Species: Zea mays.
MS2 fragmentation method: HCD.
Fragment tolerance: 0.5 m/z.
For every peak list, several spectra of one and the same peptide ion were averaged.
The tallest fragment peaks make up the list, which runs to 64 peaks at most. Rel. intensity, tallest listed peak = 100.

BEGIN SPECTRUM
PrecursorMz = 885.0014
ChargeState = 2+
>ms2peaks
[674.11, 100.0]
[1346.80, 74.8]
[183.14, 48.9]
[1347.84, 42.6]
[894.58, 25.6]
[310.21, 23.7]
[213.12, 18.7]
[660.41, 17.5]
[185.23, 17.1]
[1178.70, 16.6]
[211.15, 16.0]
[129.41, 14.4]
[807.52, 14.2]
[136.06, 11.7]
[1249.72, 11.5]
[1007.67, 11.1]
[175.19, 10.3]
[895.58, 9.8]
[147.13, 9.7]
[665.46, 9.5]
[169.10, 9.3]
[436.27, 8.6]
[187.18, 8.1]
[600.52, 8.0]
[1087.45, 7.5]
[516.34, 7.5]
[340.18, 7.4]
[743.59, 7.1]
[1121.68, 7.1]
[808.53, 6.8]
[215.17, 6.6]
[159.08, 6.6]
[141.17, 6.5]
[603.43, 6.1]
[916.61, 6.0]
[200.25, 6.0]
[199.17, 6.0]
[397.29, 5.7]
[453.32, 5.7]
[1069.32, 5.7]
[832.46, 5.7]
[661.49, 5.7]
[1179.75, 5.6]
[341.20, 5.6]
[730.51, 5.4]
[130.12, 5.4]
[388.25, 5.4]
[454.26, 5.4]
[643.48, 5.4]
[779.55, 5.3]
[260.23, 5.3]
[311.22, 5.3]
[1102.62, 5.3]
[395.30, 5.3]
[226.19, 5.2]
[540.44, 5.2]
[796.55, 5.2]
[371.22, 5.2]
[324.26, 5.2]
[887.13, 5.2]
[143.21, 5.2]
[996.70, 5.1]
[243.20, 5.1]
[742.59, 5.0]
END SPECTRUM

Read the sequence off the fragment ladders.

Precursor (2+) at m/z 885.0014: neutral mass 1767.988 Da.

y ladder, read from the C-terminal end, beginning with water plus a proton (19.018):
y1 147.13: +128.11 = K/Q
y2 260.23: +113.10 = L/I
y3 388.25: +128.02 = K/Q
y ion 516.34: +128.09 = possibly K/Q, or A + G (order not shown)
y ion 603.43: +87.09 = S
y ion 660.41: +56.98 = G
y ion 807.52: +147.11 = F
y ion 894.58: +87.06 = S
y ion 1007.67: +113.09 = L/I
y ion 1121.68: +114.01 = N
y ion 1178.70: +57.02 = G
y ion 1249.72: +71.02 = A
y ion 1346.80: +97.08 = P
Going from the last y ion to the whole peptide (MH+): 422.20 = unidentified residues

b ions read from the N-terminal end; the starting point is a proton (1.007):
b2 213.12: +212.11 = possibly D + P, or L/I + V (order not shown)
b3 310.21: +97.09 = P

Joining the ladders at b 310.21 and y 1346.80: 112.99 = L/I

These singly charged ions give only part of the sequence: [212.11]PLPAGNLSFGS[128.09](K/Q)L(K/Q). L stands for leucine or isoleucine, which have the same mass.

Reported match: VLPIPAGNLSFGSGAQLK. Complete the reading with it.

VL weighs 212.152, for the gap of 212.11.
GA weighs 128.059, for the gap of 128.09.
Whole peptide: calculated 1767.988 Da, measured 1767.988.

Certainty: 0.99
Peaks accounted for: 130.12 y1-NH3, 147.13 y1, 185.23 a2, 213.12 b2, 243.20 y2-NH3, 260.23 y2, 310.21 b3, 371.22 y3-NH3, 388.25 y3, 395.30 a4, 516.34 y5, 603.43 y6, 643.48 y7-NH3, 660.41 y7, 661.49 y7 isotope, 674.11 y14 2+, 730.51 y15 2+, 807.52 y8, 808.53 y8 isotope, 894.58 y9, 895.58 y9 isotope, 1007.67 y10, 1121.68 y11, 1178.70 y12, 1179.75 y12 isotope, 1249.72 y13, 1346.80 y14, 1347.84 y14 isotope